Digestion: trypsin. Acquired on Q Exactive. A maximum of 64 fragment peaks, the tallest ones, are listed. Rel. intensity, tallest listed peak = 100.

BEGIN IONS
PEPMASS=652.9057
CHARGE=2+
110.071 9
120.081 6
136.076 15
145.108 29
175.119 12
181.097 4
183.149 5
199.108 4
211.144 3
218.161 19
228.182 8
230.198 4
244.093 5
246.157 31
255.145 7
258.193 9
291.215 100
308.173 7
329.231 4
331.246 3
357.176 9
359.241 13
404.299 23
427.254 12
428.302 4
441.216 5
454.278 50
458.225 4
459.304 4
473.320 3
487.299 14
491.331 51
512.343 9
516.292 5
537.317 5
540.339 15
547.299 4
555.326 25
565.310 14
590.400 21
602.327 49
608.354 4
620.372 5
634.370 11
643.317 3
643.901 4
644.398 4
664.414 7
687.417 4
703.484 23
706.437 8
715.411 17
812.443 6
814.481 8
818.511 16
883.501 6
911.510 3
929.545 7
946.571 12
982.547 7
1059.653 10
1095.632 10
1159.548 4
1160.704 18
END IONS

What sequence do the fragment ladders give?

The 2+ precursor ion, m/z 652.9057, has neutral mass 1303.797 Da.

y series from the C-terminal end, starting value H2O + H+ (19.018):
y1 291.215: +272.197 = K(+144.10)
y2 404.299: +113.084 = L/I
y3 491.331: +87.032 = S
y4 590.400: +99.069 = V
y5 703.484: +113.084 = L/I
y6 818.511: +115.027 = D
y7 946.571: +128.060 = Q
y8 1059.653: +113.082 = L/I
From the last y ion to the intact peptide (MH+): 245.15 = T with the terminal +144.10

With a proton (1.007) as the starting point, the b ladder from the N-terminus reads:
b1 246.157: +245.150 = T with the terminal +144.10
b2 359.241: +113.084 = L/I
b3 487.299: +128.058 = Q
b4 602.327: +115.028 = D
b5 715.411: +113.084 = L/I
b6 814.481: +99.070 = V
From the last b ion to the whole peptide (MH+, less water): 472.31 = a gap, left open

The matched peptide is (+144.10)-TIQDLVSLK(+144.10), calculated mass 1303.795 Da. The steps do not tell L from I, so the letters chosen there are not shown by the ladders.

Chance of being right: 0.99
Marked peaks: 291.215 [y1] | 404.299 [y2] | 491.331 [y3] | 590.400 [y4] | 703.484 [y5] | 818.511 [y6] | 946.571 [y7] | 1059.653 [y8] | 246.157 [b1] | 359.241 [b2] | 487.299 [b3] | 602.327 [b4] | 715.411 [b5] | 814.481 [b6] | 473.320 [y3-H2O] | 929.545 [y7-NH3] | 883.501 [b7-H2O] | 218.161 [a1] | 331.246 [a2] | 459.304 [a3] | 687.417 [a5] | 643.901 [precursor-H2O++] | 644.398 [precursor-NH3++] | 244.093 [int. QD] | 357.176 [int. IQD] | 145.108 [intact tag]